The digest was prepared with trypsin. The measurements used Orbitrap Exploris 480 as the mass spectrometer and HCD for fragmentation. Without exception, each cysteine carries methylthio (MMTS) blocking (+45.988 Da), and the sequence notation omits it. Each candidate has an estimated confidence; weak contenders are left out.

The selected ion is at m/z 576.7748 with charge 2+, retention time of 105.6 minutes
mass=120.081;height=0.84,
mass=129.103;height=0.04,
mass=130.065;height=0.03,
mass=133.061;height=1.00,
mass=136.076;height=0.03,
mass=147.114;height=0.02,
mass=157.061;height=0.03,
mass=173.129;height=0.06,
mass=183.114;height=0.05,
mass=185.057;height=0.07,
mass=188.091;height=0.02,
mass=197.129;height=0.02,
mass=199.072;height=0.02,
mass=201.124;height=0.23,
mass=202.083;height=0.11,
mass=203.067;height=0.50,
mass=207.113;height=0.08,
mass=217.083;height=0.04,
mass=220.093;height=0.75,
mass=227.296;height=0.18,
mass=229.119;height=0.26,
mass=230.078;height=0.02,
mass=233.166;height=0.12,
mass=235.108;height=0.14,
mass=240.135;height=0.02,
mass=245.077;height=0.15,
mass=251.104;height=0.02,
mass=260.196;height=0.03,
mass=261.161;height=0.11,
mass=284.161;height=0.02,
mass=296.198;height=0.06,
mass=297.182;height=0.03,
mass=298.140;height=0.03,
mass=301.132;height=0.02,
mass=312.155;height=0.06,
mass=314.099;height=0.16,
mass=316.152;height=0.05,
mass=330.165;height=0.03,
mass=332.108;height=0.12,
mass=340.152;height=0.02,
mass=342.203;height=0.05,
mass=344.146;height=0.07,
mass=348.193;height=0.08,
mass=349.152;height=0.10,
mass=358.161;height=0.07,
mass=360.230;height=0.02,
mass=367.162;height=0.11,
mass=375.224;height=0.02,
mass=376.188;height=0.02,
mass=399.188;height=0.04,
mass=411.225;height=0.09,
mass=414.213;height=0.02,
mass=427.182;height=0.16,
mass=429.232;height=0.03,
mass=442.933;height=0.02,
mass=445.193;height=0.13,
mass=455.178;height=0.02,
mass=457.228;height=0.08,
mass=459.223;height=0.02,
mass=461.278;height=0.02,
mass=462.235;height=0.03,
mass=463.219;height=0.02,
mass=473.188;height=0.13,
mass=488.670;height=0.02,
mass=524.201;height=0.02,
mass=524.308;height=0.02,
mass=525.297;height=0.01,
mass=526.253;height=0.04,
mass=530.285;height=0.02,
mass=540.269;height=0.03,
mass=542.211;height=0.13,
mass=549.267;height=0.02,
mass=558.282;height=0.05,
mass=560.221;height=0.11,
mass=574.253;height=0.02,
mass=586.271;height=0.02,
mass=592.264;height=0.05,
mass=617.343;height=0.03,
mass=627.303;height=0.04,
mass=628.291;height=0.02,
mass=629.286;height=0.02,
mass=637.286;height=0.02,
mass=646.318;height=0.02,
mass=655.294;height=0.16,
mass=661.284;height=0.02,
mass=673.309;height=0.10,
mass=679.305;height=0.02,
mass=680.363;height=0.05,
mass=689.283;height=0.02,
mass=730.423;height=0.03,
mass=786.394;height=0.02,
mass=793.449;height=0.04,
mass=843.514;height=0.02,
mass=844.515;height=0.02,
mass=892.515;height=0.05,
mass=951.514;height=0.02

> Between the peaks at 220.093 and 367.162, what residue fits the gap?
Between the peaks lies a gap of 147.069, matching phenylalanine (F), for which the residue mass is 147.068.

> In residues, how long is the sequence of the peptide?
Residue count: 10.

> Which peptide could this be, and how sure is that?
1. IDIDESLFSN | 0.99

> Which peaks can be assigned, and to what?
133.061 y1 +N, 220.093 y2 +S, 367.162 y3 +F, 229.119 b2 +ID, 342.203 b3 +I, 457.228 b4 +D, 586.271 b5 +E, 673.309 b6 +S, 786.394 b7 +L, 202.083 y2-H2O, 203.067 y2-NH3, 349.152 y3-H2O, 462.235 y4-H2O, 463.219 y4-NH3, 549.267 y5-H2O, 655.294 b6-H2O, 201.124 a2, 429.232 a4, 558.282 a5, 199.072 ES-H2O internal, 207.113 FS-CO internal, 217.083 ES internal, 233.166 LF-CO internal, 235.108 FS internal, 245.077 DE internal, 261.161 LF internal, 312.155 ESL-H2O internal, 314.099 DES-H2O internal, 330.165 ESL internal, 332.108 DES internal, 340.152 IDE-H2O internal, 344.146 DID internal, 348.193 SLF internal, 358.161 IDE internal, 445.193 IDES internal, 473.188 DIDE internal, 120.081 imm. F

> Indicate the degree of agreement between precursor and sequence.
The error is +0.4 ppm relative to the theoretical m/z of 576.7746.

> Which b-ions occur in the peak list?
b2, b3, b4, b5, b6 and b7.

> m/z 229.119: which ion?
Ion b2 is the peak at m/z 229.119: the first 2 residues (ID), charge 1+.

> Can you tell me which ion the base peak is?
The signal at m/z 133.061 corresponds to y1, namely the last residue (N), charge 1+.